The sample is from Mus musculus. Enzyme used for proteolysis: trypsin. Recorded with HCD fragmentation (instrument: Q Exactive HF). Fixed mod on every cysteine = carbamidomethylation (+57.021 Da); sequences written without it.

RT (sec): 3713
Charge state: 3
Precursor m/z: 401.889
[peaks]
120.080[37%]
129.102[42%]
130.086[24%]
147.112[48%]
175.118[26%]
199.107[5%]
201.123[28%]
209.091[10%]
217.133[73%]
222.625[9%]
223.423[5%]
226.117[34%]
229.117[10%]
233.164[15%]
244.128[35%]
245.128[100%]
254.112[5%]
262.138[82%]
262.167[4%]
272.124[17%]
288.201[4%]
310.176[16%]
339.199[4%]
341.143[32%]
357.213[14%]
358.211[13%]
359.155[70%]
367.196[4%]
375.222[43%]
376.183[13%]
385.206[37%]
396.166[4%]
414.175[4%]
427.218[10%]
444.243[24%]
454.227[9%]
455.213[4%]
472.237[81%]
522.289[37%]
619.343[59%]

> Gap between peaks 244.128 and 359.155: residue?
Difference 115.027, in line with aspartate (D) (residue mass 115.027).

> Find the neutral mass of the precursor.
By the relation M = (m/z − 1.00728) × 3, M is 1202.645 Da.

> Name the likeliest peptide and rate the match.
{"DKDIIPFIDK": "99%"}

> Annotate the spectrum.
245.13 is int PF | 262.14 is y2 | 472.24 is b4 | 217.13 is int PF-28 | 359.16 is b3 | 619.34 is y5 | 147.11 is y1 | 375.22 is y3 | 129.10 is y1-18 | 522.29 is y4 | 120.08 is imm(F) | 244.13 is b2 | 226.12 is b2-18 | 341.14 is b3-18 | 201.12 is int DI-28 | 444.24 is a4 | 130.09 is y1-17 | 310.18 is y5(2+) | 357.21 is y3-18 | 358.21 is int IPF | 376.18 is int FID | 229.12 is int DI | 454.23 is b4-18 | 455.21 is b4-17

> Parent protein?
Set1/Ash2 histone methyltransferase complex subunit ASH2 (Ash2l, Q91X20), residues 189 to 198.

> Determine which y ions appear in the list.
y1, y2, y3, y4 and y5.

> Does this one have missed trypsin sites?
1 missed: after K2.